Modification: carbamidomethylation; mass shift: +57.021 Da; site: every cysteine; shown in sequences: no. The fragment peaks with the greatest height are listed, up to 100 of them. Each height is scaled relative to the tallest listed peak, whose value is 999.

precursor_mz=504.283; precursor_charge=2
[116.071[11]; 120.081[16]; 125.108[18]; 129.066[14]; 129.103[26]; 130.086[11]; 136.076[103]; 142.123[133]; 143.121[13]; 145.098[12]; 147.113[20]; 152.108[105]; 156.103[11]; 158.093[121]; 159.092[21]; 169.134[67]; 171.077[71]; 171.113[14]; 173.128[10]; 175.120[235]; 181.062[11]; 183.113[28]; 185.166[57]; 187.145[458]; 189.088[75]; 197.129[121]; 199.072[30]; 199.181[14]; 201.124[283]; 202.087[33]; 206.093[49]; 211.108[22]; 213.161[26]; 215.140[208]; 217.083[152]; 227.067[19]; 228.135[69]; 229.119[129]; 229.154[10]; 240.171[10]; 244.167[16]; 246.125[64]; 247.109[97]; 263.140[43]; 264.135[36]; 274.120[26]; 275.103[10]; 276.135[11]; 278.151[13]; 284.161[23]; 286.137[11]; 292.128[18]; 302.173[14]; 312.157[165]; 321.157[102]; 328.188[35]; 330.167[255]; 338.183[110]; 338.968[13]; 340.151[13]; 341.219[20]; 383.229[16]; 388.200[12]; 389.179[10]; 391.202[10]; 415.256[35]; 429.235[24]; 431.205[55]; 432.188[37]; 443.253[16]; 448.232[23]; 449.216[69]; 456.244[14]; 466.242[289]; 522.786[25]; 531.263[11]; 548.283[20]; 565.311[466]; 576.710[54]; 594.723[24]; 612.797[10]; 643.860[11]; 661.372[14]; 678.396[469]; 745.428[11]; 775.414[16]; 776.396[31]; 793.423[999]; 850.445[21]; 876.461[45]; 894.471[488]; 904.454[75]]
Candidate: LTDLVQYR
Reliability: almost certain, 99%
Modifications: none; Share of listed intensity explained: 80%; Protein match: Dipeptidyl-peptidase II (MGAL_10B077996, A0A8B6HK76); Taxon: Mytilus galloprovincialis; Observed mass: 1006.551 Da
Fragment matches: 136.08 imm(Y) | 158.09 y1-NH3 | 175.12 y1 | 185.17 int. LV-CO | 187.15 a2 | 189.09 int. TD-CO | 197.13 b2-H2O | 199.07 int. TD-H2O | 201.12 int. DL-CO | 213.16 int. LV | 215.14 b2 | 217.08 int. TD | 228.14 int. VQ | 229.12 int. DL | 264.14 int. QY-CO | 292.13 int. QY | 302.17 a3 | 312.16 b3-H2O | 321.16 y2-NH3 | 328.19 int. DLV | 330.17 b3 | 338.18 y2 | 341.22 int. LVQ | 391.20 int. VQY | 415.26 a4 | 429.24 int. TDLV | 443.25 b4 | 448.23 y3-H2O | 449.22 y3-NH3 | 456.24 int. DLVQ | 466.24 y3 | 548.28 y4-NH3 | 565.31 y4 | 661.37 y5-NH3 | 678.40 y5 | 775.41 y6-H2O | 776.40 y6-NH3 | 793.42 y6 | 876.46 y7-H2O | 894.47 y7

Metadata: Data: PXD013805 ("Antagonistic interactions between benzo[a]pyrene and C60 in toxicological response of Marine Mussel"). Biological source: Mytilus galloprovincialis. Conditions of this sample: material: digestive gland. enzyme=trypsin. Measured on LTQ Orbitrap Velos.